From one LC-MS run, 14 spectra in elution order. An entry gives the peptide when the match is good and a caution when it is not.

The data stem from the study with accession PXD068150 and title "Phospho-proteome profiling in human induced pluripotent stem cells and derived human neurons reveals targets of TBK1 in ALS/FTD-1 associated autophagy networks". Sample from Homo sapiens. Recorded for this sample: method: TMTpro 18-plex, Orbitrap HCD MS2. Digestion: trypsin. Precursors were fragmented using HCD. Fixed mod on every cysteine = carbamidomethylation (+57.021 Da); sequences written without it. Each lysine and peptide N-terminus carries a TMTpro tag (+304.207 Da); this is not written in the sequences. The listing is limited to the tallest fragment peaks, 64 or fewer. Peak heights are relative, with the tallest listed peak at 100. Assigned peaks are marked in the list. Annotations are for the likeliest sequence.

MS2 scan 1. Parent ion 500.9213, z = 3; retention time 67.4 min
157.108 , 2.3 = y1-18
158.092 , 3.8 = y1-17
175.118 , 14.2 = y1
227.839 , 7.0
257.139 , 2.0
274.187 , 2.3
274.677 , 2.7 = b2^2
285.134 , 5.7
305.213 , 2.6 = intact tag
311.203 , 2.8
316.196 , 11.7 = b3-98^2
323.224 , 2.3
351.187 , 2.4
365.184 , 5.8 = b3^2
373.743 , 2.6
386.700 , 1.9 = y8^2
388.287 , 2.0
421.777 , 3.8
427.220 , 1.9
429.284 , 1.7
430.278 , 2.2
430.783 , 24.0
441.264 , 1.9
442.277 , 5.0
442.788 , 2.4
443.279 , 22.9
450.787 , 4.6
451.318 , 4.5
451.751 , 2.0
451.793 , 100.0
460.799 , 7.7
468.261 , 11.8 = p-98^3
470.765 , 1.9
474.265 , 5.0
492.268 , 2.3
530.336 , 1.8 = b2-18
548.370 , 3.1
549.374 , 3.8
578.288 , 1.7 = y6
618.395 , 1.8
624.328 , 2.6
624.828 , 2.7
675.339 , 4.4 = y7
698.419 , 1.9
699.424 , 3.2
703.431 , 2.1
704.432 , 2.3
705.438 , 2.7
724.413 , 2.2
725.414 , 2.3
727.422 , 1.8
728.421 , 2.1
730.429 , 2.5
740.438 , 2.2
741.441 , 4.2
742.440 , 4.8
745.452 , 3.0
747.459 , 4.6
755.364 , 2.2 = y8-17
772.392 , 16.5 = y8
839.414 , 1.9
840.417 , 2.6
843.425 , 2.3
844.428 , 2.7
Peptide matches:
#1 SRT(ph)PPSAASSR (prob. 0.80)
#2 S(ph)RTPPSAASSR (prob. 0.20)
Precursor neutral mass: 1499.742 Da

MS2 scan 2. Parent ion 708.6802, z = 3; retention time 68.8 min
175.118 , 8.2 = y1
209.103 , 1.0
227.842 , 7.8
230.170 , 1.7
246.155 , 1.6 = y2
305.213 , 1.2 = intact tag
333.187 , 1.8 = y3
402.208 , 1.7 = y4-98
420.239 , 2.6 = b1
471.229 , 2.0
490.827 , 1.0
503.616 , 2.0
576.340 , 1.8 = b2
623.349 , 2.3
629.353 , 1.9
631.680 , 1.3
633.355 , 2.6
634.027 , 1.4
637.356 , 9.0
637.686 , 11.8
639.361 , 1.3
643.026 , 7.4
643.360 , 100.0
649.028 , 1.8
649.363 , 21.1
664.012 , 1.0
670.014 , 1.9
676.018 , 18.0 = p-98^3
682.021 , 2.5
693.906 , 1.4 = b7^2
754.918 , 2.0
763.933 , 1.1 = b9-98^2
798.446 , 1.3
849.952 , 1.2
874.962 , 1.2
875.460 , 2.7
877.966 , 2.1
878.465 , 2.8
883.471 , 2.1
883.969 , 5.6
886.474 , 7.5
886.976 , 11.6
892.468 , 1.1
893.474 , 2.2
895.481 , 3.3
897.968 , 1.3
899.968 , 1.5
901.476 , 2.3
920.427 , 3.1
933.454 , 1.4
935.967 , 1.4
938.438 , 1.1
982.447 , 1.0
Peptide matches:
#1 DRKPGSHAS(ph)S(ph)SAR (prob. 0.75)
#2 DRKPGSHAS(ph)SS(ph)AR (prob. 0.05)
Precursor neutral mass: 2123.019 Da

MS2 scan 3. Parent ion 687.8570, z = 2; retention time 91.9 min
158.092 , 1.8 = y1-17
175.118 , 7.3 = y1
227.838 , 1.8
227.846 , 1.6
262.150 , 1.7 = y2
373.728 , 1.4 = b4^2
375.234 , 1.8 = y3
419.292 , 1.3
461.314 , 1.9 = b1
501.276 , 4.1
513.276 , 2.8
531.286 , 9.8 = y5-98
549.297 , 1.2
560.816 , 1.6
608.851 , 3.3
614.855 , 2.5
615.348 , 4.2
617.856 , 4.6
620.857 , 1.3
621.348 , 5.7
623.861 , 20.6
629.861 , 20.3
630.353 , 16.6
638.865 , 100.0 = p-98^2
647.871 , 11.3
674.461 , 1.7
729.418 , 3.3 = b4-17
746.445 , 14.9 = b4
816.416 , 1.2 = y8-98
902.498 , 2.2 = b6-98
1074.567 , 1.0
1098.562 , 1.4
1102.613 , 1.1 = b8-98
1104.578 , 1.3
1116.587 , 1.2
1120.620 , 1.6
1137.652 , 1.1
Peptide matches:
#1 RLGDSS(ph)LSR (prob. 0.70)
#2 RLGDS(ph)SLSR (prob. 0.30)
Precursor neutral mass: 1373.699 Da

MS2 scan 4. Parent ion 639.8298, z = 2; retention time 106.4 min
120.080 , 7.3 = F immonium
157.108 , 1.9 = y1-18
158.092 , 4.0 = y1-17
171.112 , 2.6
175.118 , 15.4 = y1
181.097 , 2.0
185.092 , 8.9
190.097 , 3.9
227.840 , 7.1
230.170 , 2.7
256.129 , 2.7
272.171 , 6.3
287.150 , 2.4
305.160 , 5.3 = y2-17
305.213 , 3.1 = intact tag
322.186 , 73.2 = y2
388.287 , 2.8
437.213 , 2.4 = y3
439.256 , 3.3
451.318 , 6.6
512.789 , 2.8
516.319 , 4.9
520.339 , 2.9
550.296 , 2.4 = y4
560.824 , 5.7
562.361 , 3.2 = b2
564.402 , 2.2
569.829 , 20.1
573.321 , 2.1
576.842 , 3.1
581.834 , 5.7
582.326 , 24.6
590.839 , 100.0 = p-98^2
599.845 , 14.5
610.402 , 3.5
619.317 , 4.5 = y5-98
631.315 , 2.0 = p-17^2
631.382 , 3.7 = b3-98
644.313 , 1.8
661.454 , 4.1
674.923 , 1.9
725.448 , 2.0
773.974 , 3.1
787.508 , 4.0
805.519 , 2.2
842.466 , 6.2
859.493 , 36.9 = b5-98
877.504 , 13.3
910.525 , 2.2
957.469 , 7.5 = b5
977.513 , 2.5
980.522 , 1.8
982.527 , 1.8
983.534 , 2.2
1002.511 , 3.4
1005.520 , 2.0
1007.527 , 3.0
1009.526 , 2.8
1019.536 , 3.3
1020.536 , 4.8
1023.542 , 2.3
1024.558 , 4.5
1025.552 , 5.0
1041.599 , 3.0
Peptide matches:
#1 TRS(ph)LDFR (prob. 0.98)
Modifications: phosphorylation on S3; Precursor neutral mass: 1277.645 Da

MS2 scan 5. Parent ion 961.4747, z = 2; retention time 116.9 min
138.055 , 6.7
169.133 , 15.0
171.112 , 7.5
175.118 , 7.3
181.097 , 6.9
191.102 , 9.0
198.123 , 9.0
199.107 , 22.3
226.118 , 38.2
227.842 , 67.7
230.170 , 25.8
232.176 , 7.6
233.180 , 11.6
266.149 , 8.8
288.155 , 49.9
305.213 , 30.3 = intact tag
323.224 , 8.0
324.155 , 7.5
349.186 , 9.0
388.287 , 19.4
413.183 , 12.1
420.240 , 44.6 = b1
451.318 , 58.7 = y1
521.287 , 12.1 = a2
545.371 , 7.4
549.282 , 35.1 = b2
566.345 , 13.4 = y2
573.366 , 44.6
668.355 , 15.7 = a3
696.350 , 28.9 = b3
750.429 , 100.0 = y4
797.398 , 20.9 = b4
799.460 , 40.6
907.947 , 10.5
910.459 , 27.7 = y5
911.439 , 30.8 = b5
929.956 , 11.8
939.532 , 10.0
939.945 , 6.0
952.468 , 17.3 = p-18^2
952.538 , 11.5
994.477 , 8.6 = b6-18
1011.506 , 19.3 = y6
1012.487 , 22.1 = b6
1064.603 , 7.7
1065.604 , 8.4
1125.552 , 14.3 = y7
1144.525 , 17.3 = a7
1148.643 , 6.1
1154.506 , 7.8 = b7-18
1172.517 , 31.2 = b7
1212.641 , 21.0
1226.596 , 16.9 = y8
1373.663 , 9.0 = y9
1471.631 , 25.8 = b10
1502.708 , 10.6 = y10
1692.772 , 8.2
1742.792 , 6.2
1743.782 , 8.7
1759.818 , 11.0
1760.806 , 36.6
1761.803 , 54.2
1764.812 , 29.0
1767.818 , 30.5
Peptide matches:
#1 DEFTNTCPSDK (prob. 0.99)
Modifications: only the fixed ones; Precursor neutral mass: 1920.935 Da

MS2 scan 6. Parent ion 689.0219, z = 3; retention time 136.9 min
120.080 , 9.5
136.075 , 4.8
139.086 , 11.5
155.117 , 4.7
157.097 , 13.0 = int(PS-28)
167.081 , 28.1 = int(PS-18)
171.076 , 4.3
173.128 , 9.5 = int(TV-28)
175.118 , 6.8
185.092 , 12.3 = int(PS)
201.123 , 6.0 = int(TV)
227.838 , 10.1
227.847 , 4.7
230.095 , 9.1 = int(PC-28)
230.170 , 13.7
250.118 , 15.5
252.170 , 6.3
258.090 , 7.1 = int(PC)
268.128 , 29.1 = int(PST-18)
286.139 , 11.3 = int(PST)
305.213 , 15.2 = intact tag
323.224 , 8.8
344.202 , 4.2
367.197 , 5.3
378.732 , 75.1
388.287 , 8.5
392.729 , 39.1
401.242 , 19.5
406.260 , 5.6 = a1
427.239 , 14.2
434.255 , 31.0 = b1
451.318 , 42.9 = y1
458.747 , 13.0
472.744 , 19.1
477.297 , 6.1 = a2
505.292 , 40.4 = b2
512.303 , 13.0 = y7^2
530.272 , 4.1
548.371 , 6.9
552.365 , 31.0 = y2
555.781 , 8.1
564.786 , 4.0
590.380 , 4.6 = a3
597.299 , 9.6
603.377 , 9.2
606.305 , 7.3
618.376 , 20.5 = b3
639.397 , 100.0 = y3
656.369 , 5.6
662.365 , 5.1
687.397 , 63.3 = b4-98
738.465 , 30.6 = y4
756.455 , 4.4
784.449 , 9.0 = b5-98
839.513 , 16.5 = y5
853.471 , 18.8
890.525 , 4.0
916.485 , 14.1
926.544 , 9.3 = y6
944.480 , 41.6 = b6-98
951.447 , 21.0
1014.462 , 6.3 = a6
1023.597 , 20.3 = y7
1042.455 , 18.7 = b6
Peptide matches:
#1 EALS(ph)PCPSTVSTK (prob. 0.99)
Modifications: phosphorylation on S4; Precursor neutral mass: 2064.044 Da

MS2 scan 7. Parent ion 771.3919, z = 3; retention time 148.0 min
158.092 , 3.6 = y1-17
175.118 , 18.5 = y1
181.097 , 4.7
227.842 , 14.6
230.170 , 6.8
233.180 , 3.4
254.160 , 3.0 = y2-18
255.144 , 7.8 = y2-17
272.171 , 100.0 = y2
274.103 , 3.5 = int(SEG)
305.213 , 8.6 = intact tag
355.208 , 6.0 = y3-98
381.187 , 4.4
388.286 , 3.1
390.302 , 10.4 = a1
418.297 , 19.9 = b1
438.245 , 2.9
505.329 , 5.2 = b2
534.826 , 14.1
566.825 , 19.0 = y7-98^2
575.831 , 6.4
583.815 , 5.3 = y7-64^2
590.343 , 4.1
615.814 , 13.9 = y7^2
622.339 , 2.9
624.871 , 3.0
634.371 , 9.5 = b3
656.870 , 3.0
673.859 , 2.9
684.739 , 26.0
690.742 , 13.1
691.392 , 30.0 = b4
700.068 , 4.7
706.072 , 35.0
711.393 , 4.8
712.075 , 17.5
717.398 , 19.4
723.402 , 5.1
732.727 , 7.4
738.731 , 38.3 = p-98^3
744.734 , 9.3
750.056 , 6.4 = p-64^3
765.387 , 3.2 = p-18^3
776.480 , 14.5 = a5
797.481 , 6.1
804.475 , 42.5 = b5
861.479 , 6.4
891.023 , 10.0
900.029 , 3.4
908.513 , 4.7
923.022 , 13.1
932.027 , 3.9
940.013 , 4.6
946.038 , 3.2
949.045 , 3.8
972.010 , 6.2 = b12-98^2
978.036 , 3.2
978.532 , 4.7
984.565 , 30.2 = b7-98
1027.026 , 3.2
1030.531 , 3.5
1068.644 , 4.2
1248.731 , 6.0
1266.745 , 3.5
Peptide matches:
#1 ISEGLPT(ph)PTKM(ox)T(ph)PR (prob. 0.95)
Modifications: phosphorylation on T7, oxidation on M11 and phosphorylation on T12; Precursor neutral mass: 2311.154 Da

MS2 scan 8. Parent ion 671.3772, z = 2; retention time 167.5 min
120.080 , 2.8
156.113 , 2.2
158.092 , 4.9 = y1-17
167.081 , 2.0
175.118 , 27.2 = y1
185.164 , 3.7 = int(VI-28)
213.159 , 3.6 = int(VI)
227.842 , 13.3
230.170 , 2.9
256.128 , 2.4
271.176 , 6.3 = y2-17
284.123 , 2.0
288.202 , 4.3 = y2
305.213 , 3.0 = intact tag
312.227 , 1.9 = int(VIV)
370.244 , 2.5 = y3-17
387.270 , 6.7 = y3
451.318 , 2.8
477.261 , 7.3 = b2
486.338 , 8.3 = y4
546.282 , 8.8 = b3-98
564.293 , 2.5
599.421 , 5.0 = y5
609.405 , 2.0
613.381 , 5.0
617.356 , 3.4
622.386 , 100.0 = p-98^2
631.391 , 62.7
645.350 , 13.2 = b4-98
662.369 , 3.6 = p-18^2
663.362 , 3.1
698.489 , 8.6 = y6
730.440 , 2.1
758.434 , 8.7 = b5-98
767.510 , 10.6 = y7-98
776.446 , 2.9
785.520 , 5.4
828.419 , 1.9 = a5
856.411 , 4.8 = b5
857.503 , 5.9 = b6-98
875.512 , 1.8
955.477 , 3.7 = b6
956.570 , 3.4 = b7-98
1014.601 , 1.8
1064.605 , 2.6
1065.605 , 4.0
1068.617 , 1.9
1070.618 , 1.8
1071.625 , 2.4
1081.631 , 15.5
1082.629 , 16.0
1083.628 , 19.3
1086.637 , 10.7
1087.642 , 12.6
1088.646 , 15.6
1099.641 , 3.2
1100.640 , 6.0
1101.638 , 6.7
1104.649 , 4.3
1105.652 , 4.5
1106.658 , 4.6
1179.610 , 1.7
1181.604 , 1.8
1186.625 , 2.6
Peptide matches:
#1 GDS(ph)VIVVLR (prob. 0.99)
Modifications: phosphorylation on S3; Precursor neutral mass: 1340.740 Da

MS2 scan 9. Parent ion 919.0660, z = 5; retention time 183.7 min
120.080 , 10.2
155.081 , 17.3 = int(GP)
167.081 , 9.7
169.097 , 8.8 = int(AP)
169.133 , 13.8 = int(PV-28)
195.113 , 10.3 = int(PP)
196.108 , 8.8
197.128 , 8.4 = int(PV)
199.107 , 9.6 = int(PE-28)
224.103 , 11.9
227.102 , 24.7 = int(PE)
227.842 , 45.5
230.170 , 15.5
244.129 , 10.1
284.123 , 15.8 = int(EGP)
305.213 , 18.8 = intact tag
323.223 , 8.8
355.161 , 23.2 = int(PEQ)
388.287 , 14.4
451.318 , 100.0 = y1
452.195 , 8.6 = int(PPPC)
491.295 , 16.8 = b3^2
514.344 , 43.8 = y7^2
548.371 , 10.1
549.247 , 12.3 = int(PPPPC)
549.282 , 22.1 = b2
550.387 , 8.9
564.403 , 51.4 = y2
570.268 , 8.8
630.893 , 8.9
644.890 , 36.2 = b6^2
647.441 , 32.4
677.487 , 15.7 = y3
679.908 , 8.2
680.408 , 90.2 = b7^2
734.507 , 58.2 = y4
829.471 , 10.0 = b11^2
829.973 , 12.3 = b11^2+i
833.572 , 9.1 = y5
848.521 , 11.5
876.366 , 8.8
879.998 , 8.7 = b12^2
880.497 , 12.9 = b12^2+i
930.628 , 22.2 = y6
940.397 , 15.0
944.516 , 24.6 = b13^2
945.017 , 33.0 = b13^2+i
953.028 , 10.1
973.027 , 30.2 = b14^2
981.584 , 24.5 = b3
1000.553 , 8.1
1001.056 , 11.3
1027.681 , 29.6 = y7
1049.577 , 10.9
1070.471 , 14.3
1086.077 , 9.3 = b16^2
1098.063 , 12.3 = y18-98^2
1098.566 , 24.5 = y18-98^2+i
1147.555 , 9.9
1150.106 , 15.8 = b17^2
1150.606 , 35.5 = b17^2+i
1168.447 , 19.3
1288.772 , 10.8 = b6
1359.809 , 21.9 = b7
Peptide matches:
#1 EDKPPLAPSGGTEGPEQPPPPCPS(ph)QTGS(ph)PPVGLIK (prob. 0.45)
#2 EDKPPLAPSGGTEGPEQPPPPCPSQT(ph)GS(ph)PPVGLIK (prob. 0.40)
#3 EDKPPLAPSGGTEGPEQPPPPCPS(ph)QT(ph)GSPPVGLIK (prob. 0.10)
Precursor neutral mass: 4590.294 Da

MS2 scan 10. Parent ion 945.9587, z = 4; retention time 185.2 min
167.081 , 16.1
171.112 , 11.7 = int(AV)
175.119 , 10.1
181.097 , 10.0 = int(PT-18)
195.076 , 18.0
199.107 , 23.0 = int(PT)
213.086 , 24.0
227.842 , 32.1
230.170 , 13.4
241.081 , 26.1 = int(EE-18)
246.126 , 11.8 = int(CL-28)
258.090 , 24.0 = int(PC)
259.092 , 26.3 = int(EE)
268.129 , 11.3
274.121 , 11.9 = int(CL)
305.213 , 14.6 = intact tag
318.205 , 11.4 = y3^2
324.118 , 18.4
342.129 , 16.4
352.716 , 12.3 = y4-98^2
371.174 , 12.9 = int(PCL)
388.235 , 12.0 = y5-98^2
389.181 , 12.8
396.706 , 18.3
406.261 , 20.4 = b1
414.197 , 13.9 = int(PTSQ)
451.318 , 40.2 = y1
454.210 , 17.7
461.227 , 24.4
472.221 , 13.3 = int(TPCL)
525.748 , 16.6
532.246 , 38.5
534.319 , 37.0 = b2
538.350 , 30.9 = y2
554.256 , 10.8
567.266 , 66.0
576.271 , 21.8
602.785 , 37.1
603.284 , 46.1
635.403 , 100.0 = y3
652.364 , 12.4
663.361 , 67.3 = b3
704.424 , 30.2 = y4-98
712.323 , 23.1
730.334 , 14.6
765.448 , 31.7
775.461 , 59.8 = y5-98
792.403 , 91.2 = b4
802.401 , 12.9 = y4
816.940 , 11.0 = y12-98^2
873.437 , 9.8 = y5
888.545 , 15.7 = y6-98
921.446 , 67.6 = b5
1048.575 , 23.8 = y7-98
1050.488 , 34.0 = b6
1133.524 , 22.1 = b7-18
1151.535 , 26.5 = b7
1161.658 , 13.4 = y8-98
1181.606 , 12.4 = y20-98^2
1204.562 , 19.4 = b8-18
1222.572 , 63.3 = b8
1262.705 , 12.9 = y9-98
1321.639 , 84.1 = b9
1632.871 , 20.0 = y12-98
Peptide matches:
#1 TQEEEETAVPTSQGTGTPCLTLCLAS(ph)PSK (prob. 0.99)
Modifications: phosphorylation on S26; Precursor neutral mass: 3779.806 Da

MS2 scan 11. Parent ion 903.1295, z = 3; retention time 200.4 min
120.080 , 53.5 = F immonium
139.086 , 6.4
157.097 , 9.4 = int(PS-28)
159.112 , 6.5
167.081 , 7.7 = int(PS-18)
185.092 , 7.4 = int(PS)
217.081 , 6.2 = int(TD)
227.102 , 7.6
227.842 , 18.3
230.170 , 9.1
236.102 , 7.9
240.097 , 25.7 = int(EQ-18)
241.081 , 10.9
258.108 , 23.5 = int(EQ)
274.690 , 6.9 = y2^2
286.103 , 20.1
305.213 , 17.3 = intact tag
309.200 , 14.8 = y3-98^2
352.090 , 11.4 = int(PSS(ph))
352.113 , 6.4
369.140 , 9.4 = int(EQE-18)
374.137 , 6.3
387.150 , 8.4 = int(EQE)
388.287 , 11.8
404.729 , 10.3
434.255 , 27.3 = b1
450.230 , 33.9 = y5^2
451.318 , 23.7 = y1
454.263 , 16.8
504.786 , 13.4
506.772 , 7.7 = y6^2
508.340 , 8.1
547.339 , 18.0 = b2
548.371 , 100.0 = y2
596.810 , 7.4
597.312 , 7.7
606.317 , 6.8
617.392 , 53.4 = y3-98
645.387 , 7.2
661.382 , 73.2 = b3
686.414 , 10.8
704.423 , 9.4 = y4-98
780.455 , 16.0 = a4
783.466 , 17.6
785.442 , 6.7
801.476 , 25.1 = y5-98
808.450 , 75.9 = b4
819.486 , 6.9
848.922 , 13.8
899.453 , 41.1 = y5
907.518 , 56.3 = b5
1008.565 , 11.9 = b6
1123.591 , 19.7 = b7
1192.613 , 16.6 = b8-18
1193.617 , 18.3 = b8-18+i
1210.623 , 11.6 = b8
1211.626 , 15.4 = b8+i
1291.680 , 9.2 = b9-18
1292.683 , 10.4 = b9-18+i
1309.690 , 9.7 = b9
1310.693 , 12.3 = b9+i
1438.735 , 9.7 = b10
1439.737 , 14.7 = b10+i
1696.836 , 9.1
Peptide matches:
#1 ELNFVTDSVEQELPSS(ph)PK (prob. 0.99)
Modifications: phosphorylation on S16; Precursor neutral mass: 2706.367 Da

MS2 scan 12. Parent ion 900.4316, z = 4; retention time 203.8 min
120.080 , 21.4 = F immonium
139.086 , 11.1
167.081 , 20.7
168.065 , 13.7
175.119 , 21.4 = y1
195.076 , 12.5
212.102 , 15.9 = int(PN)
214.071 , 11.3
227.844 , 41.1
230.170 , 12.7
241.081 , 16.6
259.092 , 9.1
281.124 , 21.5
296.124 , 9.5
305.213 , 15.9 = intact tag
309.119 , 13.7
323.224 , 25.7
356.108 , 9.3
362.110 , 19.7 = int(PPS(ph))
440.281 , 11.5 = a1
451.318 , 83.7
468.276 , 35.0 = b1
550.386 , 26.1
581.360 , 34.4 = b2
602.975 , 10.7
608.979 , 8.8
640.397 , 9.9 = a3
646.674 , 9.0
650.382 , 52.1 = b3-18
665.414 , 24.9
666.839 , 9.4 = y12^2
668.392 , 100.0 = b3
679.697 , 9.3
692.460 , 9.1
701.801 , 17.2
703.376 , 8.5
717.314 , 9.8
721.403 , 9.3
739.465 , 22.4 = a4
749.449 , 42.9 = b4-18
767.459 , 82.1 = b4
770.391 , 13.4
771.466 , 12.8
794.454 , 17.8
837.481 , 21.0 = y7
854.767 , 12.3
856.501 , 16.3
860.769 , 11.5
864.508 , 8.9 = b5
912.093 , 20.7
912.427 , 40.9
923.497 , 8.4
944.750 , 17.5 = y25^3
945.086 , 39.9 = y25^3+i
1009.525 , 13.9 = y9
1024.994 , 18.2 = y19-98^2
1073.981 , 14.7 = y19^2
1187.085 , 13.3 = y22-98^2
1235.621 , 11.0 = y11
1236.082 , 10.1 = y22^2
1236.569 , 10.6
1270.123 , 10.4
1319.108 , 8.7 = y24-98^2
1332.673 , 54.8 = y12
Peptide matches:
#1 YLSVPPS(ph)PNISTSESRS(ph)PPEGDTTLFLSR (prob. 0.60)
#2 YLSVPPS(ph)PNISTSES(ph)RSPPEGDTTLFLSR (prob. 0.10)
#3 YLSVPPS(ph)PNISTS(ph)ESRSPPEGDTTLFLSR (prob. 0.10)
#4 YLSVPPS(ph)PNIST(ph)SESRSPPEGDTTLFLSR (prob. 0.05)
Precursor neutral mass: 3597.697 Da

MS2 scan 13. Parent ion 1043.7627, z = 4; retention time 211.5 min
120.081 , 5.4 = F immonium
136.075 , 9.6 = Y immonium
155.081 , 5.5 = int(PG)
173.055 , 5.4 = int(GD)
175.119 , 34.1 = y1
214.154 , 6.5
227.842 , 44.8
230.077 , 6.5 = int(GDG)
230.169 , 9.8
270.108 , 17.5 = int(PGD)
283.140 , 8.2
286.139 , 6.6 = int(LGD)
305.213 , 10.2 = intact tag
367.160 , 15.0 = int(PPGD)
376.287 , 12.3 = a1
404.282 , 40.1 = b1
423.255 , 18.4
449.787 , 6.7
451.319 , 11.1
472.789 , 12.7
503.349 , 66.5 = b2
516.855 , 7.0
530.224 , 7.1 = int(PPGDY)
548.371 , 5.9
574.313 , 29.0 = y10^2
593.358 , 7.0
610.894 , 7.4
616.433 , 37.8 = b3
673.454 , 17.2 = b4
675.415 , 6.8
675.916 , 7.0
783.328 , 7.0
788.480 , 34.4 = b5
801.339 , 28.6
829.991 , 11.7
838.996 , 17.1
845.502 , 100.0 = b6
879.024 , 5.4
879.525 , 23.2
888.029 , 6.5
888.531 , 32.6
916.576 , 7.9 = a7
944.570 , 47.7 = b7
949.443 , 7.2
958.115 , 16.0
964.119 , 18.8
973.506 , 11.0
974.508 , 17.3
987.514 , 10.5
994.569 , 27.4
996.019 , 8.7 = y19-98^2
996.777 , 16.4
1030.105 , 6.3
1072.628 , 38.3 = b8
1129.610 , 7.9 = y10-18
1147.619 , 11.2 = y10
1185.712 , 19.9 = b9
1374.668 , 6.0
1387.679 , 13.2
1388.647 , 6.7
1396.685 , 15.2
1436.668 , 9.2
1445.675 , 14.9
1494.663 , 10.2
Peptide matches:
#1 VVLGDGVQLPPGDYSTT(ph)PGGTLFSTT(ph)PGGTRIIYDR (prob. 0.15)
#2 VVLGDGVQLPPGDYSTT(ph)PGGTLFS(ph)TTPGGTRIIYDR (prob. 0.10)
#3 VVLGDGVQLPPGDYSTT(ph)PGGT(ph)LFSTTPGGTRIIYDR (prob. 0.10)
#4 VVLGDGVQLPPGDYS(ph)TTPGGTLFSTT(ph)PGGTRIIYDR (prob. 0.10)
Precursor neutral mass: 4171.022 Da

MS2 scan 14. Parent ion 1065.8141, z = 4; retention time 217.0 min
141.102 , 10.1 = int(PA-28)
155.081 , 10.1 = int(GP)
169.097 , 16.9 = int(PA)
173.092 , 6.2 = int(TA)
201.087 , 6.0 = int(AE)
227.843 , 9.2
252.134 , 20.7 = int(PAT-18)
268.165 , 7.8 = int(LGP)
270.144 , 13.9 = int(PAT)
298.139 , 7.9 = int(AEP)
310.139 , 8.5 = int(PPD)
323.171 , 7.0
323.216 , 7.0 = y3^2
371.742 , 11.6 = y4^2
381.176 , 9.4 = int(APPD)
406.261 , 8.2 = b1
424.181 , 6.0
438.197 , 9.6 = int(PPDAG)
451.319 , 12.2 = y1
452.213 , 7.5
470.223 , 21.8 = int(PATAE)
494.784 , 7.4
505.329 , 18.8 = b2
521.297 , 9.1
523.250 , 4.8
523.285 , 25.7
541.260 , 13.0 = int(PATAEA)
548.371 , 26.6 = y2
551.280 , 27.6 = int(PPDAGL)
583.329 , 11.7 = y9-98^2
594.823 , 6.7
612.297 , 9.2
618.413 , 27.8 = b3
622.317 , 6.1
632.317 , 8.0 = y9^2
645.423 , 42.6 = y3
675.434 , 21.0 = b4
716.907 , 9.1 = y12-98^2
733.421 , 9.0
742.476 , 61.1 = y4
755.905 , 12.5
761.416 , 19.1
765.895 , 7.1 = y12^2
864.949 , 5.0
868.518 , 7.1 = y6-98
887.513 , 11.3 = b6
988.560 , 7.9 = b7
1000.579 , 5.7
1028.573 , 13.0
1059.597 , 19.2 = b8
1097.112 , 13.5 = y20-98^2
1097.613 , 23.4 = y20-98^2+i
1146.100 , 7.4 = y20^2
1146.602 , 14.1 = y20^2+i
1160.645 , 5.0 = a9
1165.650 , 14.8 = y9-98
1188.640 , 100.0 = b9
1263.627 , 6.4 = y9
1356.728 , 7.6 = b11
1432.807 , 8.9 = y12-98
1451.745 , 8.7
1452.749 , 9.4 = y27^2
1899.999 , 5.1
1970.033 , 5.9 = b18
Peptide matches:
#1 TVLGPDTAEPATAEAAVAPPDAGLPLPGLPAEGS(ph)PPPK (prob. 0.90)
Modifications: phosphorylation on S34; Precursor neutral mass: 4259.227 Da